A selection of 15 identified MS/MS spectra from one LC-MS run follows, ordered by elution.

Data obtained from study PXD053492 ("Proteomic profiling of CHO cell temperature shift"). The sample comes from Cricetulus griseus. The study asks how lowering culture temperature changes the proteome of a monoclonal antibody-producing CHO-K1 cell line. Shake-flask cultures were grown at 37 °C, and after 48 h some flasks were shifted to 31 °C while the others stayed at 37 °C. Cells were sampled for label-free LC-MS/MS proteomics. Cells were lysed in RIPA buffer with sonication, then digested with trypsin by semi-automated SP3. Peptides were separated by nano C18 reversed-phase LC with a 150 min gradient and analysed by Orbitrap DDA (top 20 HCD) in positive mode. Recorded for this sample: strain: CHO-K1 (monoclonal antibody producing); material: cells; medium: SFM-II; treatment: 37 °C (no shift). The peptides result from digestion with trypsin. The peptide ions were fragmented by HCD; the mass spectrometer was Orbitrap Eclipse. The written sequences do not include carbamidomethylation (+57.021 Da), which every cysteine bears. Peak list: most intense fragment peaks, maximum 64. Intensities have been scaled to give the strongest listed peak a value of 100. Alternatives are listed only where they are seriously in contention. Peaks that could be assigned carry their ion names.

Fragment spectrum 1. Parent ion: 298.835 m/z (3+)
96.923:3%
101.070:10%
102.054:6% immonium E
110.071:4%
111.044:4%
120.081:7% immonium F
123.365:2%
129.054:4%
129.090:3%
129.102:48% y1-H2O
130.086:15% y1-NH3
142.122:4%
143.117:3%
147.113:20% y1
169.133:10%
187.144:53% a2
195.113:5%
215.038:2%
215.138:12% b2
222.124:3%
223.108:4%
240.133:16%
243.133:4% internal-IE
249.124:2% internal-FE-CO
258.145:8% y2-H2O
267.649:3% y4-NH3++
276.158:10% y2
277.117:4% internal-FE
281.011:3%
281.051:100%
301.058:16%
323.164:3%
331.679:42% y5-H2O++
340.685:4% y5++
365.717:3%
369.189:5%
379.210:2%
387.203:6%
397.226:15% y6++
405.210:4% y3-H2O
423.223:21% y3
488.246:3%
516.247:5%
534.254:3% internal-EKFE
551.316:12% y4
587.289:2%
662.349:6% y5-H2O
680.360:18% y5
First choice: TIEKFEK
Probability: 99%

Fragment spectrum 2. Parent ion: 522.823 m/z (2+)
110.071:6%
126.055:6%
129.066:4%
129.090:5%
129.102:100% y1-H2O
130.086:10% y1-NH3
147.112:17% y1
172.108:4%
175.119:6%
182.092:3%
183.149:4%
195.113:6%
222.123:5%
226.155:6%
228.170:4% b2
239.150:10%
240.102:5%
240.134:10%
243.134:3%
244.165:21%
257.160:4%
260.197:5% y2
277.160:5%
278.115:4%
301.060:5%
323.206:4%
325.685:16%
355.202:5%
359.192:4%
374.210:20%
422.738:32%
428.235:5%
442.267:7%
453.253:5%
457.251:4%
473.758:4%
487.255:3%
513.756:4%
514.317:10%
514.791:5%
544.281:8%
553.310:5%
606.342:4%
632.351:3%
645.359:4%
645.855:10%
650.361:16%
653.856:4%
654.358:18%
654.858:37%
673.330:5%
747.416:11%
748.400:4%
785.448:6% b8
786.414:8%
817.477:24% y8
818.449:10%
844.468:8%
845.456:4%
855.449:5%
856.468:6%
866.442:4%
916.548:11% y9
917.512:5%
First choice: KVSQTVAALK
Probability: 90%

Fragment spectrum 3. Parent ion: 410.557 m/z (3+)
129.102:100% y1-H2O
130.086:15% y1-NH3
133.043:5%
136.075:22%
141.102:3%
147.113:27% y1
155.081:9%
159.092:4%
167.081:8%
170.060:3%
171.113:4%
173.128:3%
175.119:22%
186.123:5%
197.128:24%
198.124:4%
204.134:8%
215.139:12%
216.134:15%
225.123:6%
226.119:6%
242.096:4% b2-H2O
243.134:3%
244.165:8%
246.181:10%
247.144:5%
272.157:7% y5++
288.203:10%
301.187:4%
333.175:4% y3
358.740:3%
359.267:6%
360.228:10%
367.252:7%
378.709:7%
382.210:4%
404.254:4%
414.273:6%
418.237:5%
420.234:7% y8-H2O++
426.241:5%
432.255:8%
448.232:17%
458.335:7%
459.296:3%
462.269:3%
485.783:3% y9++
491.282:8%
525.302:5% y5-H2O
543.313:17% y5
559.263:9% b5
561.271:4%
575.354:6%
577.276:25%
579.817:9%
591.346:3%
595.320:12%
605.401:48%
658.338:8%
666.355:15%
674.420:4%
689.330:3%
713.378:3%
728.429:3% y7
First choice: QMLEGKPLADK
Probability: 99%
Probably mixed in: SKFVLVK (2+), giving b2 216.134, y2 246.181, y3 359.267, y4 458.335, b4 462.269, b5 575.354, y5 605.401, b6 674.420

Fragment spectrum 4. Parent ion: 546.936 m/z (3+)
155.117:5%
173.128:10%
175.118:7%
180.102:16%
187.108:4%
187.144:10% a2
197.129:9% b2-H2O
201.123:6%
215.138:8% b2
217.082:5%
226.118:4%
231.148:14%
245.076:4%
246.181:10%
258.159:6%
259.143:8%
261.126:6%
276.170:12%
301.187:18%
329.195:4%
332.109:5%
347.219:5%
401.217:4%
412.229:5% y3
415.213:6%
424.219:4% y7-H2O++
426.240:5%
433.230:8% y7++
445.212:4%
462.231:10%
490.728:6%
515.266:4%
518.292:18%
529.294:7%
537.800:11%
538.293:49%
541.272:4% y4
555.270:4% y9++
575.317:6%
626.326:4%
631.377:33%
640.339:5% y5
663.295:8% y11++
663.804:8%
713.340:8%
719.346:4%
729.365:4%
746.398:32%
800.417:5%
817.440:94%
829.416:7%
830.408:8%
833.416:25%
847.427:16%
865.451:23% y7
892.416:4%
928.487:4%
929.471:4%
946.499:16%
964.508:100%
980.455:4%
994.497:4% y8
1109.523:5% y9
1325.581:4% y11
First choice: LTVSEDEPQVEHQK
Probability: 99%
Probably mixed in: KFADIGNTVK (2+), giving y2 246.181, b2 276.170, b4 462.231, y5 518.292, b5 575.317, y6 631.377, y7 746.398, y8 817.440, b8 847.427, b9 946.499, y9 964.508

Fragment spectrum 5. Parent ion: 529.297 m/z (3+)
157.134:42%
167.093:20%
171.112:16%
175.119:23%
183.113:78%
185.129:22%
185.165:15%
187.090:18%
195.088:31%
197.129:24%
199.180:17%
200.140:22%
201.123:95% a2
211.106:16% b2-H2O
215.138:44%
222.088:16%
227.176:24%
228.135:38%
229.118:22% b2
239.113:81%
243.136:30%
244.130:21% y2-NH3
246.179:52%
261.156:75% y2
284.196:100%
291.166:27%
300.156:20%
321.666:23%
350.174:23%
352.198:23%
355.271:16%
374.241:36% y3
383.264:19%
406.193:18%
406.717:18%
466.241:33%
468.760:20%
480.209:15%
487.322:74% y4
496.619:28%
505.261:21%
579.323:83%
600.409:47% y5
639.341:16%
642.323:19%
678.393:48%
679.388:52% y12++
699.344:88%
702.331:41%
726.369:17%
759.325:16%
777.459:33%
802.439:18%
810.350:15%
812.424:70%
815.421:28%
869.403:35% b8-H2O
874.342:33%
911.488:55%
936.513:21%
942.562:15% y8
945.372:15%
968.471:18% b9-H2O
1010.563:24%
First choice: EVDTAKENVILINK
Probability: 90%

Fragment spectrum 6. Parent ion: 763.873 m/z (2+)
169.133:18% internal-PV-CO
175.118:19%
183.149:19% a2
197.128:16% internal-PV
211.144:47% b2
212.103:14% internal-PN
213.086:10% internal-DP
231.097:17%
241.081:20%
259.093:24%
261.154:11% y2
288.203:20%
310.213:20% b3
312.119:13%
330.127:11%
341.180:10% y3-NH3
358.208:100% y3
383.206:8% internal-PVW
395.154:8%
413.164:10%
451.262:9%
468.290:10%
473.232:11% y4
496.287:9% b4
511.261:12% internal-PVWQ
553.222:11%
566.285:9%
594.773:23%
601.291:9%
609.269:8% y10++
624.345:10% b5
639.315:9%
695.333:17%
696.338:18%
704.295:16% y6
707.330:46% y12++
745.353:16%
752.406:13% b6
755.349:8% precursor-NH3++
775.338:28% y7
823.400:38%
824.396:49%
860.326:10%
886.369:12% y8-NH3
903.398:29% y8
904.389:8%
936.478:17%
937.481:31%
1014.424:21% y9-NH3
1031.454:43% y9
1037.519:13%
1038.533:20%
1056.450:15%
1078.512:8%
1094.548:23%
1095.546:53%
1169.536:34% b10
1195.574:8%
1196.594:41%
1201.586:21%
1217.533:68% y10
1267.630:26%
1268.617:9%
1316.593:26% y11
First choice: LPVWQQACADPNK
Probability: 99%

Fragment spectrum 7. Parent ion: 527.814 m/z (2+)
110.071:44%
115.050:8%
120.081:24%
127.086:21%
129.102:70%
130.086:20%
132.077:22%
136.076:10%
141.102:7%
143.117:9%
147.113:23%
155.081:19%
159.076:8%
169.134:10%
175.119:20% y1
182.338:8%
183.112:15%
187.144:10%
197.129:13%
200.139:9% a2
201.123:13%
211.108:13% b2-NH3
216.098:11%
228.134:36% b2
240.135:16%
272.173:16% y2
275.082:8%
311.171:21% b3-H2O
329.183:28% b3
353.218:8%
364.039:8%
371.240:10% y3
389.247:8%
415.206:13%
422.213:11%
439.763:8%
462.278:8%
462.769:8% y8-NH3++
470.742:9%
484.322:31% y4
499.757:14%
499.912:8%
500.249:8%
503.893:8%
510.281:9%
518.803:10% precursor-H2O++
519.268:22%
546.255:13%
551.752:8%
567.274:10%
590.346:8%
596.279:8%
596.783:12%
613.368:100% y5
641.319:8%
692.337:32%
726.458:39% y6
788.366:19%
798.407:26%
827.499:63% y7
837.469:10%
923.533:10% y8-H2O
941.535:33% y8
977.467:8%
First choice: INTIEIVPR
Probability: 99%

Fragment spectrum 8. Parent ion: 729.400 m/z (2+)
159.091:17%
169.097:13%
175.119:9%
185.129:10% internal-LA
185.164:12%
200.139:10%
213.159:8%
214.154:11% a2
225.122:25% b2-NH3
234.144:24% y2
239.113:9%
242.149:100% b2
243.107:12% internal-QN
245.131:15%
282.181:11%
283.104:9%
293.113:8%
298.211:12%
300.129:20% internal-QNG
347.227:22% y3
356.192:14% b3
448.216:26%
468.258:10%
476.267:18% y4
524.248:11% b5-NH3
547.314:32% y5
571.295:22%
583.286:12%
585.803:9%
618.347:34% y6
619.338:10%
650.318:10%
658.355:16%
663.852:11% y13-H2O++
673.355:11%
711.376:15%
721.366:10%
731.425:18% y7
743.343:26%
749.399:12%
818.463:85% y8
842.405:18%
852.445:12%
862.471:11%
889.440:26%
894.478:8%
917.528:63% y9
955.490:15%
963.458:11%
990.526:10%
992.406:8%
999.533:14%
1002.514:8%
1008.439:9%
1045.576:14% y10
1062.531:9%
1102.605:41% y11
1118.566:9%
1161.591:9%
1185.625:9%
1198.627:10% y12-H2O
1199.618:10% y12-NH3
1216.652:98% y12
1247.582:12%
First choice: LQNGQVSLAAELSK
Probability: 99%
Probably mixed in: IVEYLVGDGPQNR (2+), giving y1 175.119, b2 213.159, y5 571.295, y7 743.343, y8 842.405, y9 955.490

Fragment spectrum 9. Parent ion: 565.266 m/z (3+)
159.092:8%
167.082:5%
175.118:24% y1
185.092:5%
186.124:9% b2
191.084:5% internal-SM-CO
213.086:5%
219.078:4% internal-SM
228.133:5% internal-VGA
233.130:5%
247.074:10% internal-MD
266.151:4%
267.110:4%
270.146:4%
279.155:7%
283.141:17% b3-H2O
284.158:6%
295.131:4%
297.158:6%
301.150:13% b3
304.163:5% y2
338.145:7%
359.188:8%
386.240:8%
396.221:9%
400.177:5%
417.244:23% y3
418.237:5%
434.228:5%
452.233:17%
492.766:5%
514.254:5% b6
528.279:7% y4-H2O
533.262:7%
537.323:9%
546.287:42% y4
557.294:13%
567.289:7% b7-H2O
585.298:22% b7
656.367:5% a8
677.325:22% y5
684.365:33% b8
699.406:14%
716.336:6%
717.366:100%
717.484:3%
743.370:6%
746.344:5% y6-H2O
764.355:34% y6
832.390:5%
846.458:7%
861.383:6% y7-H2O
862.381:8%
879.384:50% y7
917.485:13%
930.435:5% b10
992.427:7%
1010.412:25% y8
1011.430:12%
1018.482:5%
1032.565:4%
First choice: GKDGVGAVMDSMELER
Probability: 99%

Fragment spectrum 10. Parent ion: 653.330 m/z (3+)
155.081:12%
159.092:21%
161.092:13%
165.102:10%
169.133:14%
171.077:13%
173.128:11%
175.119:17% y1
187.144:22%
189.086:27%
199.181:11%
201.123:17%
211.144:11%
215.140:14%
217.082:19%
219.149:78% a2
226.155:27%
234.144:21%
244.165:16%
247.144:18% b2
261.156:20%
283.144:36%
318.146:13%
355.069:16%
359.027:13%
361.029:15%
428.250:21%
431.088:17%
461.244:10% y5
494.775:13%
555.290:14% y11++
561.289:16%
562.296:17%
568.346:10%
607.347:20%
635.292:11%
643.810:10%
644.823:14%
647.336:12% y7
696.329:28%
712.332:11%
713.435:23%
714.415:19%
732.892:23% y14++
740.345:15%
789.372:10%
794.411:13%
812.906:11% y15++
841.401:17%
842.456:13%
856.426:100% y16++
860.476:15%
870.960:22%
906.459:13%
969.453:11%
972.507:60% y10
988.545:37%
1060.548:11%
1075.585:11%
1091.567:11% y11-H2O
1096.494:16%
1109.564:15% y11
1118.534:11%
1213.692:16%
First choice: FVSCLLEHPEVSVTGAGR
Probability: 90%

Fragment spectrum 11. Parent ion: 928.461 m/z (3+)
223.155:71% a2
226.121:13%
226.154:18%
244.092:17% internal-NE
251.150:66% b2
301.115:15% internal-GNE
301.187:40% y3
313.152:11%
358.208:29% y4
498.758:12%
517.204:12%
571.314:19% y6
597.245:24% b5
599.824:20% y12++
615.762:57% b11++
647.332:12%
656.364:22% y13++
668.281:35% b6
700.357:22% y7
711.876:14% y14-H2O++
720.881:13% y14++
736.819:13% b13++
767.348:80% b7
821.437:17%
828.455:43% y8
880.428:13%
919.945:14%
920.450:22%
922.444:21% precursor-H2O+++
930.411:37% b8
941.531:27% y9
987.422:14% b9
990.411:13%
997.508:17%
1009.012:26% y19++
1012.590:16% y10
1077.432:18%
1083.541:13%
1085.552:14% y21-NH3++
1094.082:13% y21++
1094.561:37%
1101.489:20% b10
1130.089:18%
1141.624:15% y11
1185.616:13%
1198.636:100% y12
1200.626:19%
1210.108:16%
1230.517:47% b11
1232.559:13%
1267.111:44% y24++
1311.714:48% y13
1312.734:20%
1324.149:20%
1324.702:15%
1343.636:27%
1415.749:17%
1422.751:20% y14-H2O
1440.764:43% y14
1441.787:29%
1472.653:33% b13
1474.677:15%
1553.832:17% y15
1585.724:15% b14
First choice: HIDCAAVYGNEIEIGEALKENVGPGK
Probability: 99%

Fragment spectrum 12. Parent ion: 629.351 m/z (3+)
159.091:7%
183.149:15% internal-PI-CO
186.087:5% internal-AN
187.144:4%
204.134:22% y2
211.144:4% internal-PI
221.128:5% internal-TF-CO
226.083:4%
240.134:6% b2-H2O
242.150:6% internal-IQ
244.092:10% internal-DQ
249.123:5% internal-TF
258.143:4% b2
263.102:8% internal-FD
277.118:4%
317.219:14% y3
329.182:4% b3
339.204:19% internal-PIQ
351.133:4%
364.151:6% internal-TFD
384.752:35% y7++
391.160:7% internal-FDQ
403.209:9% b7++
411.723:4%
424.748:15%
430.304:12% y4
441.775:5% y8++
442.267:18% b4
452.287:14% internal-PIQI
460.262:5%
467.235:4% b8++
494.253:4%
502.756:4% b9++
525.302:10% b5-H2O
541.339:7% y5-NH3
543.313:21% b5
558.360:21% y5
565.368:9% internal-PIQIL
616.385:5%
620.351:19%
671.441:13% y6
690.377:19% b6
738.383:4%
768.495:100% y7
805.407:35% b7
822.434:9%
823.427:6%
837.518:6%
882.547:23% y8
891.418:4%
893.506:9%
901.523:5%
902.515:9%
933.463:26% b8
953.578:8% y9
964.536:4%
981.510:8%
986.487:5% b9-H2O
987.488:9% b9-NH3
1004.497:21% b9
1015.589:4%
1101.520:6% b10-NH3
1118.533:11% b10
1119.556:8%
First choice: KEALTFDQANPIQILGK
Probability: 99%

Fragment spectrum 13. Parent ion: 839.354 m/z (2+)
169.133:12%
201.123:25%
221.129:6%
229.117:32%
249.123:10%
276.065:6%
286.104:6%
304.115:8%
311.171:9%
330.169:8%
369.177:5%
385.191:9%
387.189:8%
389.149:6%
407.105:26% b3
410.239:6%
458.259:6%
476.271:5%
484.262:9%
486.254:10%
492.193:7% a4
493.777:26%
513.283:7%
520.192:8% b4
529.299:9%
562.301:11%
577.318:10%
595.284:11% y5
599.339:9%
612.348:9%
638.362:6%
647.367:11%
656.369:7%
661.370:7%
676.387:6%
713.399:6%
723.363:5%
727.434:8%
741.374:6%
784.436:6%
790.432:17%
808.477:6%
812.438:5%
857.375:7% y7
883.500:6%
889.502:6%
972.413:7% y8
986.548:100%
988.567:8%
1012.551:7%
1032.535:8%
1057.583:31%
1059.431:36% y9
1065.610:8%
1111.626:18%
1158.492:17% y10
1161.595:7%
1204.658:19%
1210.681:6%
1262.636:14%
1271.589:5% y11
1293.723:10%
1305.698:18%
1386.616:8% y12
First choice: MCDLVSDFDGFSER
Probability: 90%
Probably mixed in: VETGVLKPGMVVTFAPVNVTTEVK (3+), giving b2 229.117, b4 387.189, y4 476.271, b5 486.254, y5 577.318, b6 599.339, y6 676.387, b7 727.434, y7 790.432, y8 889.502, y9 986.548, b10 1012.551, y10 1057.583, y11 1204.658, b12 1210.681, y12 1305.698

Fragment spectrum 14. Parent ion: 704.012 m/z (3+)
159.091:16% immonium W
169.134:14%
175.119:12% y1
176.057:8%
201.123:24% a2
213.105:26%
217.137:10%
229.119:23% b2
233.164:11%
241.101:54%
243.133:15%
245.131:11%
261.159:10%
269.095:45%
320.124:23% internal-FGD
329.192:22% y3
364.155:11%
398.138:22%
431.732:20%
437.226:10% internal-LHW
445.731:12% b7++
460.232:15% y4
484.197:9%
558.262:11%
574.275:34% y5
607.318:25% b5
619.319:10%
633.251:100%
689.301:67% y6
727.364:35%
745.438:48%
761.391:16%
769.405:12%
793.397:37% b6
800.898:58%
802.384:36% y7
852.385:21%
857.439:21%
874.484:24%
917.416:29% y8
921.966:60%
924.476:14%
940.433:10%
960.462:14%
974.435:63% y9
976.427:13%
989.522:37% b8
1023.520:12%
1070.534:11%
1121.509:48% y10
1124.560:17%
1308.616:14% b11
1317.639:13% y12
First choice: LDQLHWPVFGDLDNMGPR
Probability: 99%

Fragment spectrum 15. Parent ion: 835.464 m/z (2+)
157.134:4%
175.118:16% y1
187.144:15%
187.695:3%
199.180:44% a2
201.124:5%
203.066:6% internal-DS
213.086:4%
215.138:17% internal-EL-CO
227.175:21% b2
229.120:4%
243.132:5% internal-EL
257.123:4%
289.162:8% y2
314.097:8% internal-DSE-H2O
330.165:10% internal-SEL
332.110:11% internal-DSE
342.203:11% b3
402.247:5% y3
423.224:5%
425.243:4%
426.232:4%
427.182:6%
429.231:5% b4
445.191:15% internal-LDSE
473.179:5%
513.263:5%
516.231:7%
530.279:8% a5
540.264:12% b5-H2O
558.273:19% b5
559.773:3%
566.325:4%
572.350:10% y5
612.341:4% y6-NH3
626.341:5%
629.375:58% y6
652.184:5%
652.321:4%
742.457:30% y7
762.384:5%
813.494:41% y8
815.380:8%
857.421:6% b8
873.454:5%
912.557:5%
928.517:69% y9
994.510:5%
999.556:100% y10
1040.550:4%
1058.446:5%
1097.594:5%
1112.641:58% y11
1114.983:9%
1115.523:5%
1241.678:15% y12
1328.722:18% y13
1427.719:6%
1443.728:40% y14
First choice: LLDSELADALGGLLNR
Probability: 90%